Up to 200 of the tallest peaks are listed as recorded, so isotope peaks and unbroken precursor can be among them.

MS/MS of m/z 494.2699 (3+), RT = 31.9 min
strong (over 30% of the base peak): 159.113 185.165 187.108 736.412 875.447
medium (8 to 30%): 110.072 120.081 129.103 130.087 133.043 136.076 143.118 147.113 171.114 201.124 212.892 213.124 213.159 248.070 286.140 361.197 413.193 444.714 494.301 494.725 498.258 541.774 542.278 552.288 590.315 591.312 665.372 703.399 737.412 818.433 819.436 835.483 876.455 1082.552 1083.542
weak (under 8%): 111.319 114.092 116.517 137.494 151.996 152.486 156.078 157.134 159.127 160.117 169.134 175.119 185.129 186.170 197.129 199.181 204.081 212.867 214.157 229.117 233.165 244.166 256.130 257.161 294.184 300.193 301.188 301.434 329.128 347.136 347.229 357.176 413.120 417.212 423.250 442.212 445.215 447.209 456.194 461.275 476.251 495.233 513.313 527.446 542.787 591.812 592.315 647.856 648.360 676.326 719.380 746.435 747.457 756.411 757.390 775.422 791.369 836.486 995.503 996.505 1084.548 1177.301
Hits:
1. SVIVSC(cam)VALNHGPK (99%)
Precursor mass error: +0.7 ppm; Matched intensity: 39%; Protein match: Transmembrane 4 L six family member 4 (tm4sf4, Q6DBQ4); Residues: 106-119; Protein's organism: Danio rerio; Measured neutral mass: 1479.788 Da; Residues whose order the peaks leave open: S1-V2, N10-H11
Annotated peaks: imm H = 110.072, y1-H2O = 129.103, y1-NH3 = 130.087, imm C(cam) = 133.043, y1 = 147.113, a2 = 159.113, a2 13C = 160.117, b2 = 187.108, y2 = 244.166, b3 = 300.193, y3 = 301.188, internal VSC(cam)-H2O = 329.128, internal VSC(cam) = 347.136, y9^2 = 498.258, y10^2 = 541.774, y10^2 13C = 542.278, y5 = 552.288, y12^2 = 647.856, y12^2 13C = 648.360, y6 = 665.372, y7-NH3 = 719.380, y7 = 736.412, y7 13C = 737.412, y8 = 835.483, y8 13C = 836.486, y9 = 995.503, y9 13C = 996.505, y10 = 1082.552

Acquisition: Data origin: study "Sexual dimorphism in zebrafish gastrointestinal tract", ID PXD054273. Taxonomy: Danio rerio. Label-free proteomics of the zebrafish gastrointestinal tract to identify proteins underlying sexual dimorphism in digestion, absorption and drug metabolism. Sample details: material: gastrointestinal tract. The peptides come from proteins digested with trypsin. Data were collected with HCD fragmentation on Q Exactive HF.